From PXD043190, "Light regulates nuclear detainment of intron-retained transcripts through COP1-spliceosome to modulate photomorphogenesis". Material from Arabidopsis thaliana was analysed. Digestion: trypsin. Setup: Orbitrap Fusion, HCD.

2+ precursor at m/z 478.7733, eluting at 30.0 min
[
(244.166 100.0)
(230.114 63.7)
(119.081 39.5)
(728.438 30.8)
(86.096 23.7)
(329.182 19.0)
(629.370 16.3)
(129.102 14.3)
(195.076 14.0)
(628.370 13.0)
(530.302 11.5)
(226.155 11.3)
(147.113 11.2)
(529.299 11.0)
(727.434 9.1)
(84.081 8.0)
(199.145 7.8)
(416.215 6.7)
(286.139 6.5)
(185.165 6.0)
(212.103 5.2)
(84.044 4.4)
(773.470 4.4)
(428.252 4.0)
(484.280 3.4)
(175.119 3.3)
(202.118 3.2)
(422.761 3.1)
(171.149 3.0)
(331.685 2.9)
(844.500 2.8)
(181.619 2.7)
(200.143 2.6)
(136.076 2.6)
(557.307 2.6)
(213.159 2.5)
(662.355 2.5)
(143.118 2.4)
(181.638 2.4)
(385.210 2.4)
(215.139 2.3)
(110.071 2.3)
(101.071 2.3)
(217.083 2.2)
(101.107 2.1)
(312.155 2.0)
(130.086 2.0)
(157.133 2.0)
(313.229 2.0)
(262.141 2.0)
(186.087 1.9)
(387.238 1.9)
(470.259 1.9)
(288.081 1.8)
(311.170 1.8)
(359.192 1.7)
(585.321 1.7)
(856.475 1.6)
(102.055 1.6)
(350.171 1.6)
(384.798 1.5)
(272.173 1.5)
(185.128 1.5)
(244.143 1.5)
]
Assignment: TQVVIGDPK - confident
Theoretical neutral mass: 955.5338 Da
Precursor mass error: -1.9 ppm
Matched intensity: 66%
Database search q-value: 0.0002
Interpreted peaks: y2 (244.166) | b2 (230.114) | imm. L/I (86.096) | b3 (329.182) | y1-H2O (129.102) | y6 (628.370) | y2-H2O (226.155) | y1 (147.113) | y5 (529.299) | y7 (727.434) | imm. K-NH3 (84.081) | VV internal (199.145) | y4 (416.215) | IGD internal (286.139) | VI-CO internal (185.165) | b2-H2O (212.103) | imm. Q-NH3 (84.044) | b4 (428.252) | a2 (202.118) | VV-CO internal (171.149) | VI internal (213.159) | VIGD internal (385.210) | imm. Q (101.071) | imm. K (101.107) | b3-NH3 (312.155) | y1-NH3 (130.086) | precursor-NH3++ (470.259) | b3-H2O (311.170) | y3 (359.192)